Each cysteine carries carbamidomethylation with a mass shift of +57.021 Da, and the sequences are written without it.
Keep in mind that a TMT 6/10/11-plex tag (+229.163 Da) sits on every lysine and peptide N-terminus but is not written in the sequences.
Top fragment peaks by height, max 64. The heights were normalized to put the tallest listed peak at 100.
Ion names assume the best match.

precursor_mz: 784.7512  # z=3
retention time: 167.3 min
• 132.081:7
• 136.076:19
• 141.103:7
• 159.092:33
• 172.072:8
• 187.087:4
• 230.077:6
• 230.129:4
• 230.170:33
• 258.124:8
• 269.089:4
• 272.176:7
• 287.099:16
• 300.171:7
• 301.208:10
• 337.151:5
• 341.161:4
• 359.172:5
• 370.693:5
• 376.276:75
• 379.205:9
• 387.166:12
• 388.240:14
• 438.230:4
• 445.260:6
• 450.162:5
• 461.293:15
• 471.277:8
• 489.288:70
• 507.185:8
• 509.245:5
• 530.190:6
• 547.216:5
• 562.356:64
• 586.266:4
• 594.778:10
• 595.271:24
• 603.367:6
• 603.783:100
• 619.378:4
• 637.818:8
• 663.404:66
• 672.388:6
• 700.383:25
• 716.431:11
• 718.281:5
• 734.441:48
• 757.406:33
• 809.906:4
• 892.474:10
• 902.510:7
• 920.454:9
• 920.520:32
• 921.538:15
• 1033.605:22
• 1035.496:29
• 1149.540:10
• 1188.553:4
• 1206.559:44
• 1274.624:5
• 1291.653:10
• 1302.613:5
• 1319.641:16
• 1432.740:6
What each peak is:
m/z 376.276: y1 +K
m/z 562.356: y2 +W
m/z 663.404: y3 +T
m/z 734.441: y4 +A
m/z 920.520: y5 +W
m/z 1033.605: y6 +I
m/z 301.208: b1 +A
m/z 388.240: b2 +S
m/z 489.288: b3 +T
m/z 700.383: b5 +PN
m/z 757.406: b6 +G
m/z 1035.496: b8 +YD
m/z 1149.540: b9 +N
m/z 1206.559: b10 +G
m/z 1319.641: b11 +I
m/z 1432.740: b12 +I
m/z 716.431: y4-H2O
m/z 902.510: y5-H2O
m/z 471.277: b3-H2O
m/z 1188.553: b10-H2O
m/z 1302.613: b11-NH3
m/z 461.293: a3
m/z 672.388: a5
m/z 1291.653: a11
m/z 172.072: int. NG
m/z 230.077: int. DN
m/z 230.129: int. WA-CO
m/z 258.124: int. WA
m/z 272.176: int. IW-CO
m/z 287.099: int. DNG
m/z 300.171: int. IW
m/z 341.161: int. WAT-H2O
m/z 359.172: int. WAT
m/z 450.162: int. NGYD
m/z 547.216: int. PNGYD
m/z 136.076: immonium Y
m/z 159.092: immonium W
m/z 230.170: whole tag
Candidate sequences:
1. ASTPNGYDNGIIWATWK [99%]
Calculated mass: 2351.2316 Da
Bonds covered: 14 of 16
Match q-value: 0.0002
Species: Homo sapiens

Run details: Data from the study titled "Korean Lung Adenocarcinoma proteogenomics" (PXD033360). The origin of the sample is Homo sapiens. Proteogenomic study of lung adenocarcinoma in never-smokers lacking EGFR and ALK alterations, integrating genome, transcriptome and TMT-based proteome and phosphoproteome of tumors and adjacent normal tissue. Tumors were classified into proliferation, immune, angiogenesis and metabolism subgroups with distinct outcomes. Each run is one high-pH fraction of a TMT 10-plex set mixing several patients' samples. Enzyme used for proteolysis: trypsin. Acquisition: HCD on Q Exactive.